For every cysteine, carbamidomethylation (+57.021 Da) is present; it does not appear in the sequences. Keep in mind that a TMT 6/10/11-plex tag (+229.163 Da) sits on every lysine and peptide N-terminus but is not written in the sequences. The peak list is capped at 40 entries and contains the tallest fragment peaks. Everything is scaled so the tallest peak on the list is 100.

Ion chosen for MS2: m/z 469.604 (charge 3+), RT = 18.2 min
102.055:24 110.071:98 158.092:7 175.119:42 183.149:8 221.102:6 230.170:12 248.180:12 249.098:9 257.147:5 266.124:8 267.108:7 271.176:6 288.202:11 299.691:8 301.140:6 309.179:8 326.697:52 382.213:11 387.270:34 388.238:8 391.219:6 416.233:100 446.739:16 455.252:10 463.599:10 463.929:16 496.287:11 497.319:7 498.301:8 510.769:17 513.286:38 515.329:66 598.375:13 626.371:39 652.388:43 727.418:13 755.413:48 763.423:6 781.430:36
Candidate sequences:
* GEPIEHQVLR (prob. 0.99)
Modifications: only the fixed ones
Molecular formula: C59[13C]4H104N17[15N]O18
Calculated mass: 1405.7881 Da
Explained intensity: 93%
Cleavages seen: 8 of 9
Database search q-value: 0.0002
From protein: Transcriptional regulator (DQK91_08735, A0A6P1ZJ02)
Protein's organism: Oceanidesulfovibrio marinus
Observed mass: 1405.790 Da
Order not fixed by the main ion series: G1-E2
Annotation:
- imm(E), 102.055
- imm(H), 110.071
- y1-NH3, 158.092
- y1, 175.119
- cleaved tag, 230.170
- internal EH-H2O, 249.098
- internal HQ, 266.124
- internal EH, 267.108
- y2-NH3, 271.176
- y2, 288.202
- y5^2, 326.697
- y6-H2O^2, 382.213
- y3, 387.270
- a2, 388.238
- y6^2, 391.219
- b2, 416.233
- b6^2, 446.739
- p-H2O^3, 463.599
- p-NH3^3, 463.929
- y8^2, 496.287
- y4-H2O, 497.319
- y4-NH3, 498.301
- b7^2, 510.769
- b3, 513.286
- y4, 515.329
- a4, 598.375
- b4, 626.371
- y5, 652.388
- a5, 727.418
- b5, 755.413
- y6-H2O, 763.423
- y6, 781.430

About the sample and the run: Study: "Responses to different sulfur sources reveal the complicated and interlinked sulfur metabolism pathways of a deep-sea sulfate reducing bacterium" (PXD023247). The sample originates from Oceanidesulfovibrio marinus. Recorded for this sample: run type: fraction series; strain: CS1; material: cells. Cleaved with trypsin. Note that the data were acquired on Q Exactive Plus with HCD fragmentation.